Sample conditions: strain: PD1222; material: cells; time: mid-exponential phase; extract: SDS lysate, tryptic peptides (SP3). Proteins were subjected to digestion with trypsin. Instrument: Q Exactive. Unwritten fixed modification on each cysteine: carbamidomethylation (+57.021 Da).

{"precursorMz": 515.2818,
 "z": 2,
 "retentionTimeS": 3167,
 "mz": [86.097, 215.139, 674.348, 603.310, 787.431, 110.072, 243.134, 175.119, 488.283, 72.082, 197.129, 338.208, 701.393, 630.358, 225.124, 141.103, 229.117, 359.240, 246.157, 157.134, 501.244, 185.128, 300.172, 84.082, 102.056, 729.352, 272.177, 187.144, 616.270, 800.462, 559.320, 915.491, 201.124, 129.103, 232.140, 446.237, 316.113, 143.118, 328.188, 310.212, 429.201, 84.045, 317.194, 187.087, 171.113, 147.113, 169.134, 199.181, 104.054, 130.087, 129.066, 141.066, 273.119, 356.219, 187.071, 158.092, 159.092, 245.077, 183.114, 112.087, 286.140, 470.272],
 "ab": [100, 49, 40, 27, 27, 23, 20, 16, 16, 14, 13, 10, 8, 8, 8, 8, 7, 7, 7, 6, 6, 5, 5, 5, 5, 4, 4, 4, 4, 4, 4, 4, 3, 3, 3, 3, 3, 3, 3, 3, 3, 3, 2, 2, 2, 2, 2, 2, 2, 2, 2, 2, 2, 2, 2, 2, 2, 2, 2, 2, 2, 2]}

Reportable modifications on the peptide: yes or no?
The answer is no.

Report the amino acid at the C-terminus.
R, arginine.

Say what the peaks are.
y1 at 175.119 | y2 at 246.157 | y3 at 359.240 | y4 at 488.283 | y5 at 603.310 | y6 at 674.348 | y7 at 787.431 | b2 at 243.134 | b3 at 356.219 | y1-NH3 at 158.092 | y4-H2O at 470.272 | b2-H2O at 225.124 | b3-H2O at 338.208 | a1 at 102.056 | a2 at 215.139 | int LA-CO at 157.134 | int LA at 185.128 | int AD at 187.071 | int DE at 245.077 | int ADE at 316.113 | int LADE at 429.201 | E-H2O immonium at 84.045 | L/I immonium at 86.097 | R-NH3 immonium at 112.087

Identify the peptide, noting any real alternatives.
ELLADEIAR 99%

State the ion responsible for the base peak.
The ion L/I immonium gives the peak at m/z 86.097; it corresponds to the immonium ion of leucine or isoleucine.

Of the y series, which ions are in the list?
y1, y2, y3, y4, y5, y6 and y7.

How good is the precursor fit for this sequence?
The error is -1.1 ppm relative to the theoretical m/z of 515.2824.